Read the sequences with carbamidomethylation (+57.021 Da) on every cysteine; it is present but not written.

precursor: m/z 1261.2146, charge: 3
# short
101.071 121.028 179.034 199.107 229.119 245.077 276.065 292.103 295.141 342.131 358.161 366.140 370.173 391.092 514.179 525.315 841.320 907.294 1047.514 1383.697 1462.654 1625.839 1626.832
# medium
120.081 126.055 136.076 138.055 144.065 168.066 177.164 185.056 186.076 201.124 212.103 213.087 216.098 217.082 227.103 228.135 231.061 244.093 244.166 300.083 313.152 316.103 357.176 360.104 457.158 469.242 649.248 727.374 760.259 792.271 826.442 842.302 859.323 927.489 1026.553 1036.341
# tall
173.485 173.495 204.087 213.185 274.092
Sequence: DCDPNTGVPDEDGYDDEYVLEDLEVTVSDHIQK
Certainty: 90%
PTMs: only the fixed ones; Bonds covered: 10 of 32; Protein match: Coatomer subunit gamma-2 (COPG2, Q9UBF2); Protein positions: 731-763; Species: Homo sapiens; Neutral mass: 3780.622 Da
Assignments: 927.489 = y8; 859.323 = b8; 727.374 = y6; 136.076 = immonium Y; 842.302 = b8-17; 760.259 = b7; 1026.553 = y9; 826.442 = y7; 101.071 = immonium Q; 525.315 = y4; 391.092 = b3; 841.320 = b8-18; 1626.832 = y14 13C; 276.065 = b2; 1625.839 = y14

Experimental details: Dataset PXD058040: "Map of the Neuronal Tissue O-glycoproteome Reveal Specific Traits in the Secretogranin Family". Sample origin: Homo sapiens. Experimental condition: strain: SH-SY5Y; material: conditioned culture medium (secretome); genotype: wild type; medium: serum-free RPMI. Digestion was done with trypsin. The spectra come from Orbitrap Fusion, and fragmentation was by HCD.